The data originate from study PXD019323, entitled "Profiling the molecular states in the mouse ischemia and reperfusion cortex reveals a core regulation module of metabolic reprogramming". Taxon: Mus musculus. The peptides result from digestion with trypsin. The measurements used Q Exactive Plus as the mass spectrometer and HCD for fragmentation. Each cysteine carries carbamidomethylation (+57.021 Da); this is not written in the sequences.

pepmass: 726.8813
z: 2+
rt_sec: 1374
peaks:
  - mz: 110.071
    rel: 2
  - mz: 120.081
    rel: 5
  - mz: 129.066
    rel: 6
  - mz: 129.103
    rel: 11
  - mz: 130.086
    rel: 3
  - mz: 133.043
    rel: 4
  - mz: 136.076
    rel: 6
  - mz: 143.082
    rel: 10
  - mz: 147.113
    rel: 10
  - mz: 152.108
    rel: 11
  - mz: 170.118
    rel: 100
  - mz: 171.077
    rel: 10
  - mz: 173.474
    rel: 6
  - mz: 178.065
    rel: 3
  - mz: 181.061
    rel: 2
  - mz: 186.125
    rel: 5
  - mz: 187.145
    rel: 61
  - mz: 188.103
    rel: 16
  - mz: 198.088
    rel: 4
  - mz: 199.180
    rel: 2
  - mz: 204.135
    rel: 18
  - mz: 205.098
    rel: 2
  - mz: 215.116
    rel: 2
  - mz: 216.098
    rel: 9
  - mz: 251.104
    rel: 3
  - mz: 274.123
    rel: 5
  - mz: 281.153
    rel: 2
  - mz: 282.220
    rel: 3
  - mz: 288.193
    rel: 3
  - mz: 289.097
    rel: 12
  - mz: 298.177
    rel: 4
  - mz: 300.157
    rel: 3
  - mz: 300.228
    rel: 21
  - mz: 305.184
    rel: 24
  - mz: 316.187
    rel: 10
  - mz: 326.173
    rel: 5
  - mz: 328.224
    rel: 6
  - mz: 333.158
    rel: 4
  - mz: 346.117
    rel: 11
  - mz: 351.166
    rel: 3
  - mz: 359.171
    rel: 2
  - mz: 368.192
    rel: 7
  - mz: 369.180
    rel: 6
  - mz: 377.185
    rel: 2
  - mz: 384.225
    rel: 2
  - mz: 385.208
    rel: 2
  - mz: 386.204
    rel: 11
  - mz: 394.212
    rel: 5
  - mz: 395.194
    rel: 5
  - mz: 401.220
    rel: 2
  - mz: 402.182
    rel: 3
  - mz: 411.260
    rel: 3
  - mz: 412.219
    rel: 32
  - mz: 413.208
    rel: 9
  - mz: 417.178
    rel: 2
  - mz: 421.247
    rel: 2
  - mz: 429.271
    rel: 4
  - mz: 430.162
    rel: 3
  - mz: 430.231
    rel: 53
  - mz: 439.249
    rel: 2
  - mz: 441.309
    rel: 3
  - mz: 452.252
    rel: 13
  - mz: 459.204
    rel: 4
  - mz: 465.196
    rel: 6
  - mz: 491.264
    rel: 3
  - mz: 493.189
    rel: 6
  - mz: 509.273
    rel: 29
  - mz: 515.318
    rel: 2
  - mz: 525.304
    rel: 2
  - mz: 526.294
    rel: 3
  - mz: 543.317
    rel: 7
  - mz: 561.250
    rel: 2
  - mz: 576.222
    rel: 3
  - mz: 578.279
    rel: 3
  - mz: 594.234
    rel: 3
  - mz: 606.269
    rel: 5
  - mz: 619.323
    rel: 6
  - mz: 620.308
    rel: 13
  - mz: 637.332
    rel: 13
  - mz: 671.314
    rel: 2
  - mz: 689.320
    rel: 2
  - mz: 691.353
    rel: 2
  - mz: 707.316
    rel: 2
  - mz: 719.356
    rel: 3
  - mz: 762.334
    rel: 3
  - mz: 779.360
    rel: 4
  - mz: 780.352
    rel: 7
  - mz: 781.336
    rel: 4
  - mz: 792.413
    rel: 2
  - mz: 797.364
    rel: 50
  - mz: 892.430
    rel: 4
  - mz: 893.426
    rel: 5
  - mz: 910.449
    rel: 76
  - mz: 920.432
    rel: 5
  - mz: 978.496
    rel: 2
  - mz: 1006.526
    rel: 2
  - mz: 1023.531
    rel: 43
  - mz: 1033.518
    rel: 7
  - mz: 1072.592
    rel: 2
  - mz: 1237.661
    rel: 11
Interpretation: NTK(hib)IICQGFTGK
Match probability: 0.90
Error: +2.6 ppm | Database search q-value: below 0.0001 | Organism: Mus musculus | Residues the ladder does not order: N1-T2
Marked peaks:
mz,ion
910.45,y8
430.23,b3
797.36,y7
1023.53,y9
412.22,b3-18
509.27,y5
305.18,y3
300.23,internal K(hib)I-28
204.14,y2
188.10,a2
620.31,y6-17
452.25,y4
637.33,y6
289.10,internal CQ
129.10,y1-18
346.12,internal CQG
1237.66,y10
316.19,internal TK(hib)
147.11,y1
413.21,b3-17
216.10,b2
543.32,b4
493.19,internal CQGF
328.22,internal K(hib)I
186.13,y2-18
120.08,F immonium
893.43,y8-17
274.12,internal IC
459.20,internal ICQG
133.04,C(cam) immonium
298.18,internal TK(hib)-18
198.09,b2-18
333.16,internal QGF
429.27,internal TK(hib)I
892.43,y8-18
130.09,y1-17
441.31,internal K(hib)II
491.26,y5-18
402.18,internal ICQ
411.26,internal TK(hib)I-18
526.29,b4-17
288.19,internal TK(hib)-28
525.30,b4-18
515.32,a4
205.10,internal GF